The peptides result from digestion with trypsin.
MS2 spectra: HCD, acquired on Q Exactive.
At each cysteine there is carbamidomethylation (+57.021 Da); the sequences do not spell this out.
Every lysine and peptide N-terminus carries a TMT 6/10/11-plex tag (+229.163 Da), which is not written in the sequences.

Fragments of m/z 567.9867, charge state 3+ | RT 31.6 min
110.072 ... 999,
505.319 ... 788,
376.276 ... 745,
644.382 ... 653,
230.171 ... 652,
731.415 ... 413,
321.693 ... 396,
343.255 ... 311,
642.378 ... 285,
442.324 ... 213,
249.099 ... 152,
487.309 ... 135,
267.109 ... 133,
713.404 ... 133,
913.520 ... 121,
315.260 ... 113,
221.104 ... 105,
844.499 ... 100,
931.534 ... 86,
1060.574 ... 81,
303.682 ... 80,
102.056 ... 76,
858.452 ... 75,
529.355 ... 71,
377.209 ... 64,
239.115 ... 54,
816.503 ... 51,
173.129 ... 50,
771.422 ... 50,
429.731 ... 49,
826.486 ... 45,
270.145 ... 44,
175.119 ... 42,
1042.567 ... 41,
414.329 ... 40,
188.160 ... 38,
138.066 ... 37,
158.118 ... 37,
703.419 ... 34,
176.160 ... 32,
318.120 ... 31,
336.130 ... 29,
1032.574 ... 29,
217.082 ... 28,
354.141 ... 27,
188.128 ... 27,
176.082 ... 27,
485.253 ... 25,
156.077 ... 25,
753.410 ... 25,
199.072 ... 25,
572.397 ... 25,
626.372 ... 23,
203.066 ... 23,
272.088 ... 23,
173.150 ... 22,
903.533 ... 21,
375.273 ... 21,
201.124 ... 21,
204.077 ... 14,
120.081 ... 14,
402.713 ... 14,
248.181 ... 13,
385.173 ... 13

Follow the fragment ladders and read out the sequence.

Precursor record: m/z 567.9867 | charge 3+ | neutral mass 1700.938 Da.

y series, read from the C-terminus, beginning at water plus a proton (19.018):
y1 376.276: +357.258 = K(+229.16)
y2 505.319: +129.043 = E
y3 642.378: +137.059 = H
y4 771.422: +129.044 = E
y5 858.452: +87.030 = S
Delta mass, final y ion to intact peptide (MH+): 843.49 = a gap, left open

For the b series, read from the N-terminus and start from a proton (1.007):
b1 343.255: +342.248 = L/I with the terminal +229.16
b2 442.324: +99.069 = V
b3 529.355: +87.031 = S
b4 644.382: +115.027 = D
b5 731.415: +87.033 = S
b6 844.499: +113.084 = L/I
b7 931.534: +87.035 = S
b8 1060.574: +129.040 = E
Remainder from the last b ion to MH+ minus water: 623.36 = a gap, left open

The peptide matched here is LVSDSLSEHEK; its mass is calculated as 1700.935 Da. Telling L from I takes more than these masses.

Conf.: 99%
Peak annotations:
110.072: H immonium
505.319: y2
376.276: y1
644.382: b4
230.171: whole tag
731.415: b5
321.693: y3(2+)
343.255: b1
642.378: y3
442.324: b2
249.099: internal EH-H2O
487.309: y2-H2O
267.109: internal EH
713.404: b5-H2O
913.520: b7-H2O
315.260: a1
844.499: b6
931.534: b7
1060.574: b8
102.056: E immonium
858.452: y5
529.355: b3
377.209: y4-H2O(2+)
239.115: internal EH-CO
816.503: a6
173.129: internal SL-CO
771.422: y4
429.731: y5(2+)
826.486: b6-H2O
1042.567: b8-H2O
414.329: a2
703.419: a5
336.130: internal SEH-H2O
1032.574: a8
217.082: internal SE
354.141: internal SEH
753.410: y4-H2O
199.072: internal SE-H2O
626.372: b4-H2O
203.066: internal SD
903.533: a7
201.124: internal SL